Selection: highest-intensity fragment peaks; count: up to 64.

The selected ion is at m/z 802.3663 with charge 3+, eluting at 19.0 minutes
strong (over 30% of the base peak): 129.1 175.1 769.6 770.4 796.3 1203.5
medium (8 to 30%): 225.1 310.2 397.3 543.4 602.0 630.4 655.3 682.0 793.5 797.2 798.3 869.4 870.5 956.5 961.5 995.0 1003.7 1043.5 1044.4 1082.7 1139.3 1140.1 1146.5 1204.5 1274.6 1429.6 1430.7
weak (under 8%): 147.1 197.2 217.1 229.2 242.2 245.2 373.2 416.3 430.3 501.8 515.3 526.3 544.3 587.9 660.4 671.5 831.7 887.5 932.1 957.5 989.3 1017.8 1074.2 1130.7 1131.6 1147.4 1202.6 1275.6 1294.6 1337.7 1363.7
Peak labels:
147.1: y1
310.2: y2
397.3: y3
655.3: y5
770.4: y6
869.4: y7
956.5: y8
1043.5: y9
1146.5: y10
1203.5: y11
1274.6: y12
1082.7: y20^2
1139.3: y21^2
242.2: b2
373.2: b3
430.3: b4
543.4: b5
671.5: b6
887.5: b8
501.8: b9^2
1131.6: b10
1202.6: b11
602.0: b11^2
630.4: b12^2
682.0: b13^2
129.1: y1-H2O
225.1: b2-NH3
796.3: prec-H2O^3
544.3: b5 M+1
957.5: y8 M+1
1044.4: y9 M+1
1147.4: y10 M+1
1204.5: y11 M+1
1275.6: y12 M+1
Peptide: KLMGIKSEDEAGCSSVDEESYK
Certainty: very high, 99%
Alternatives: none
Mods: none
Elemental formula: C99H161N25O40S2
Bond coverage: 19 of 21
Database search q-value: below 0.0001

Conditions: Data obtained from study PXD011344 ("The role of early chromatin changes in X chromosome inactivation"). The sample was taken from Mus musculus. Sample details: strain: TX1072 female embryonic stem cell line or derived clone; material: embryonic stem cell nuclear extract; extract: anti-FLAG immunoprecipitation, on-bead digest. Proteins were digested with trypsin. Note that the data were acquired on Orbitrap Fusion with HCD fragmentation. Fragment masses are of low resolution, good to about 0.5 m/z.